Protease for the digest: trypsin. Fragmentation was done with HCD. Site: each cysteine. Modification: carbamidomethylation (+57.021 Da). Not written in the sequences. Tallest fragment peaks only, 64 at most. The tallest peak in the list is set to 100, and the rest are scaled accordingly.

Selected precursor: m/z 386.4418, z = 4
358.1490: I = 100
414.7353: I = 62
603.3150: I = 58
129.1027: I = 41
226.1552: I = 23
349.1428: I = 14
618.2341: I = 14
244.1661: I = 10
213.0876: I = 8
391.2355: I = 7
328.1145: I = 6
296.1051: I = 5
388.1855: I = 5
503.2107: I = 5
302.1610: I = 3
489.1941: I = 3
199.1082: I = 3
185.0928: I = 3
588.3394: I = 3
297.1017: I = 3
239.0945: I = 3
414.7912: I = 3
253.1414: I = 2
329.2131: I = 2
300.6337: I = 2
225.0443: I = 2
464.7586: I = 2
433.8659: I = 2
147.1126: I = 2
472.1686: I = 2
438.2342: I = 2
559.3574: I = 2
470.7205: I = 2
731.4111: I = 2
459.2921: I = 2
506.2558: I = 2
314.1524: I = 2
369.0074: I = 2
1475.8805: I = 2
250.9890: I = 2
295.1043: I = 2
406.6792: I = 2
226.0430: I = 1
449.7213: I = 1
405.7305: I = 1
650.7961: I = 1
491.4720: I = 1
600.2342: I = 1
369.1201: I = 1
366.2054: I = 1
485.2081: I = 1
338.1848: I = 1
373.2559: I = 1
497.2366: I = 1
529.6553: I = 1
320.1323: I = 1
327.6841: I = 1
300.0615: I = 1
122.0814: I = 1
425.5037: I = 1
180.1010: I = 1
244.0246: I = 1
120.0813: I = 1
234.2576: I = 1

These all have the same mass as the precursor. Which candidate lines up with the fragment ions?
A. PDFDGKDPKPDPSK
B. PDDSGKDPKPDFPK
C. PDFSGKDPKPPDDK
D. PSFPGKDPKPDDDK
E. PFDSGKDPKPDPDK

PDDSGKDPKPDFPK, choice B. b and y ion matches: 2 for A, 17 for B, 2 for C, 2 for D and 2 for E.

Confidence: 99%
Annotated peaks: imm. F = 120.08, y1-H2O = 129.10, y1 = 147.11, a2 = 185.09, b2 = 213.09, y2-H2O = 226.16, y2 = 244.17, b6^2+ = 300.63, y5^2+ = 302.16, b9^3+ = 314.15, b3 = 328.11, b7-H2O^2+ = 349.14, b7^2+ = 358.15, y6^2+ = 366.21, internal DSGK = 388.19, y3 = 391.24, y7-H2O^2+ = 405.73, b8^2+ = 406.68, y7^2+ = 414.74, b12^3+ = 433.87, internal DPKP = 438.23, b9^2+ = 470.72, b5 = 472.17, y5 = 603.32, y6 = 731.41